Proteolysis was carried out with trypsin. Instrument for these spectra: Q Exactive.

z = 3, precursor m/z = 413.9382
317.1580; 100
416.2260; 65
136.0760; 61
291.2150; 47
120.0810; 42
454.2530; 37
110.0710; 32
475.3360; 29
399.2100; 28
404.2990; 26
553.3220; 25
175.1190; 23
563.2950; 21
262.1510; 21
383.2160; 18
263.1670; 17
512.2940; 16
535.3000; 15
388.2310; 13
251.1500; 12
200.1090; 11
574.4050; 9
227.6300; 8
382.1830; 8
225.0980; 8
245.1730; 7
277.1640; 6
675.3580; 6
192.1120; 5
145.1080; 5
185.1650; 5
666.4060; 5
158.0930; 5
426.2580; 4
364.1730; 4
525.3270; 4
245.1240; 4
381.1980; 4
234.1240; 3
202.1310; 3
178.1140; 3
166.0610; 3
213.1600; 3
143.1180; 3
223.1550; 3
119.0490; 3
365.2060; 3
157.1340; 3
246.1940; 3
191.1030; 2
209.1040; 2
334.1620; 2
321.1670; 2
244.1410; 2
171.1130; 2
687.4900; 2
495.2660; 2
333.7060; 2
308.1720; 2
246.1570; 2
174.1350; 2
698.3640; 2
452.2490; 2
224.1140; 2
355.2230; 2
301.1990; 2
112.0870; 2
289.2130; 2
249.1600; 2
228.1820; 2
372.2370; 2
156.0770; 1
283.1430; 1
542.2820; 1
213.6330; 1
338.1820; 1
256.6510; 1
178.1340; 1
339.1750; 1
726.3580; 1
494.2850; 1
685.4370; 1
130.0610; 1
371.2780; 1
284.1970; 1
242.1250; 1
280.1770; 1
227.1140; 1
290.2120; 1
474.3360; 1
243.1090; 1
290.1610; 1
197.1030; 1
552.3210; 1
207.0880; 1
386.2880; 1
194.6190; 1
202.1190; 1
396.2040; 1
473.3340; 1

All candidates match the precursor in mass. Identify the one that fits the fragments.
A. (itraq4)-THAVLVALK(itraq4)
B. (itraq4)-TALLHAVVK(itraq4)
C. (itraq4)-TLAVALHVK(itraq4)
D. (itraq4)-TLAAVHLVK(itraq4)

(A)
Count the b and y ions that match: 14 for A, 2 for B, 2 for C and 2 for D.

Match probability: 99%
Peak annotations: immonium H at 110.0710, whole tag at 145.1080, b2++ at 192.1120, b3++ at 227.6300, b1+ at 246.1570, b4++ at 277.1640, internal AVL at 284.1970, y1+ at 291.2150, internal HAV at 308.1720, b5++ at 333.7060, a2+ at 355.2230, b2-H2O+ at 365.2060, b2+ at 383.2160, y2-H2O+ at 386.2880, y2+ at 404.2990, a3+ at 426.2580, b3+ at 454.2530, y3+ at 475.3360, a4+ at 525.3270, b4+ at 553.3220, y4+ at 574.4050, b5+ at 666.4060, y5+ at 687.4900